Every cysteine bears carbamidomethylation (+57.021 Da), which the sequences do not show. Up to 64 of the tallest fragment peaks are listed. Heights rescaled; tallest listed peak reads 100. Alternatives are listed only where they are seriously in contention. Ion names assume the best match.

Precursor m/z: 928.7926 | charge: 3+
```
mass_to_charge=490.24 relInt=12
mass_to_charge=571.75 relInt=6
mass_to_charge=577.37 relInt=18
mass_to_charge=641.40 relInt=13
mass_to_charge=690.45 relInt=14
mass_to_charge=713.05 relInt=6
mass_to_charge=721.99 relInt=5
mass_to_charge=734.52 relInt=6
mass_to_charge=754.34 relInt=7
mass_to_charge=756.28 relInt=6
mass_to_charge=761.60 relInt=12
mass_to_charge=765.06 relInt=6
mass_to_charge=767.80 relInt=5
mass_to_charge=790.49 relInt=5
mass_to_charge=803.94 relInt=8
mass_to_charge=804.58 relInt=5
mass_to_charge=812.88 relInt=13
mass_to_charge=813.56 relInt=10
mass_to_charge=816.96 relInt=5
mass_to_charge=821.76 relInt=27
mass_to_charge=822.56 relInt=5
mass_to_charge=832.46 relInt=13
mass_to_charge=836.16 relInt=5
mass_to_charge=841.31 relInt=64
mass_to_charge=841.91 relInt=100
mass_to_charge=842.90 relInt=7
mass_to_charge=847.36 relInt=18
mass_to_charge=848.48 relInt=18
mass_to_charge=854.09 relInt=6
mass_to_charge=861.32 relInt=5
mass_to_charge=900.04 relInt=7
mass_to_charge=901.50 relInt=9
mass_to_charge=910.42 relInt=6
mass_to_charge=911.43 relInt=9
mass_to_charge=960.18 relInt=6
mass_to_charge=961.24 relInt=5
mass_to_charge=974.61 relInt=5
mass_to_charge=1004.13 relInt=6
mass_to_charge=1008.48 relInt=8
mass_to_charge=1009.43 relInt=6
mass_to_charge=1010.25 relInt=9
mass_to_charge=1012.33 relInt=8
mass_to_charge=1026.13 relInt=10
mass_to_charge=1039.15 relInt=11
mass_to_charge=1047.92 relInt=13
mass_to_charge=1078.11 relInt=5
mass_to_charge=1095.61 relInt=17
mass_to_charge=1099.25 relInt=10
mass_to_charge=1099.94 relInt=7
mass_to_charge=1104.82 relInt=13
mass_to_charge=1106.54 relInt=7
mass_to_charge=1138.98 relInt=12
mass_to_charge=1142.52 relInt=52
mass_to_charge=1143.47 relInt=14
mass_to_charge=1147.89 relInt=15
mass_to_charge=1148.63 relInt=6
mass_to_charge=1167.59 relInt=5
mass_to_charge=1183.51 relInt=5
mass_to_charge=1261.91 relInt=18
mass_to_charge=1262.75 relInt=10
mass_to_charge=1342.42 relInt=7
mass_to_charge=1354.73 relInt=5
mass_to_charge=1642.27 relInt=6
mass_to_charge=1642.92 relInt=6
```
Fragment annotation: y4 = 490.24 | y5 +S = 577.37 | y6 +L = 690.45 | y7 +A = 761.60 | y8 +A = 832.46 | y10 +AA = 974.61 | y12 +PA = 1142.52 | b14++ = 721.99 | b16 +SL = 1642.92 | b22++ = 1047.92 | b23++ +L = 1104.82 | b24++ +S = 1147.89 | b13-NH3 = 1354.73 | b14-H2O++ = 713.05 | b22-H2O++ = 1039.15 | b23-H2O++ = 1095.61 | y12 iso1 = 1143.47
Interpretation: GGDKENLDLSDLNASLPAAAAALSAEDR (confidence 90%)
Modified residues: none
Elemental formula: C115H190N34O46
Monoisotopic mass: 2783.3573 Da
Explained intensity: 30%
Backbone bonds with an ion: 8 of 27
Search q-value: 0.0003
Protein match: Nucleosome assembly protein 1;1 (NAP1;1, Q5VND6)
Neutral mass: 2783.356 Da
Stretches of unproven order: G1-A14, S15-L16, P17-A18, A25-R28

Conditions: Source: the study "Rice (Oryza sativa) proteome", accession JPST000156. Derived from Oryza sativa. Sample conditions: material: undifferentiated cultured cells; extract: tryptic digest. Protease: trypsin. Data acquired on LTQ Orbitrap. MS2 resolution: low (0.5 m/z tolerance).